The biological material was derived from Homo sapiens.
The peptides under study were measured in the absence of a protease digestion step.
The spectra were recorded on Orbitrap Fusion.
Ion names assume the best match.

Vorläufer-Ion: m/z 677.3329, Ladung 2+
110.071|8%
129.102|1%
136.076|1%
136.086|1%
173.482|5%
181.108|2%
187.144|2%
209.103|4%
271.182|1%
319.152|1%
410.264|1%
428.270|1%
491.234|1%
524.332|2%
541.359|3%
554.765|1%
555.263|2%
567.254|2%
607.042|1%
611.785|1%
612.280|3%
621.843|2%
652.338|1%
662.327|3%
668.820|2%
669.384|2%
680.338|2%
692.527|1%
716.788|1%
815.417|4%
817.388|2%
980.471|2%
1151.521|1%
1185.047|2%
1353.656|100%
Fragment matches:
209.103: b2 +HA
567.254: b5 +QET
680.338: b6 +L
817.388: b7 +H
980.471: b8 +Y
554.765: b9^2 +Q
611.785: b10^2 +N
319.152: b3-H2O
662.327: b6-H2O
181.108: a2
668.820: p-NH3^2
1353.656: p
110.071: immonium H
136.076: immonium Y
Best match: HAQETLHYQNL
Probability correct: 99%
Lower-ranked matches: none in contention
PTMs: none
Calculated mass: 1352.6473 Da
Backbone bonds with an ion: 7 of 10
Residues whose order the peaks leave open: H1-A2, Q3-T5